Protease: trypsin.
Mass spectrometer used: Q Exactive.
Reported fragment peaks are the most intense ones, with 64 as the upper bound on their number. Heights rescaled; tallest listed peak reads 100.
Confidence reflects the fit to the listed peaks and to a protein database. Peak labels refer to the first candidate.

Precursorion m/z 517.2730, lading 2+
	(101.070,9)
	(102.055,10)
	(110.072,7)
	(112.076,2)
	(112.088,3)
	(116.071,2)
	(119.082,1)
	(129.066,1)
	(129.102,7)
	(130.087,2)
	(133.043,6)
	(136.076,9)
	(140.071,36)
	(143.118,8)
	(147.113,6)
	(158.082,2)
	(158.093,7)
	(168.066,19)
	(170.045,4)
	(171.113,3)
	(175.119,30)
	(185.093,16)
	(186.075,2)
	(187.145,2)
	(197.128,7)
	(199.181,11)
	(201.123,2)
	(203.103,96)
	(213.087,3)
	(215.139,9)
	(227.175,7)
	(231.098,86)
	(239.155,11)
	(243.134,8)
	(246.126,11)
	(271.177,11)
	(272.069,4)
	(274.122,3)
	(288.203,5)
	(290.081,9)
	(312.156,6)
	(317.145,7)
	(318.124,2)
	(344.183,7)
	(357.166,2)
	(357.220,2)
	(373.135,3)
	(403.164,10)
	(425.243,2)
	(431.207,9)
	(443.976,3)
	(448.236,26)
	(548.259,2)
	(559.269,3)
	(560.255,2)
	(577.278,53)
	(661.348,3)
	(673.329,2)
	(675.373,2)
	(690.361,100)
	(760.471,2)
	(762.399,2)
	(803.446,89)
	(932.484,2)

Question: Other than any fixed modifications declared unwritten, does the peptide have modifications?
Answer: Yes, the peptide is modified: carbamidomethylation on C6.

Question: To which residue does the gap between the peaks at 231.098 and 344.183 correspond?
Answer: Gap 113.085: leucine or isoleucine (L/I), residue mass 113.084.

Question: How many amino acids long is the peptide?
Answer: 8 amino acid residues.

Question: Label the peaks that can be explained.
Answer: 102.055 is imm. E; 112.088 is imm. R-NH3; 133.043 is imm. C(cam); 158.093 is y1-NH3; 175.119 is y1; 199.181 is IL-CO internal; 203.103 is a2; 213.087 is b2-H2O; 215.139 is EI-CO internal; 227.175 is IL internal; 231.098 is b2; 243.134 is EI internal; 246.126 is C(cam)I-CO internal; 271.177 is y2-NH3; 272.069 is EC(cam)-H2O internal; 274.122 is C(cam)I internal; 288.203 is y2; 290.081 is EC(cam) internal; 344.183 is b3; 403.164 is LEC(cam) internal; 431.207 is y3-NH3; 448.236 is y3; 559.269 is y4-H2O; 560.255 is y4-NH3; 577.278 is y4; 673.329 is y5-NH3; 690.361 is y5; 803.446 is y6; 932.484 is y7

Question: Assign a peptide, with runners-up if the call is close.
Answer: TEILEC(cam)IR (confidence 99%)

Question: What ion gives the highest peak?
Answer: m/z 690.361 is due to y5, that is, the last 5 residues (LECIR), charge 1+.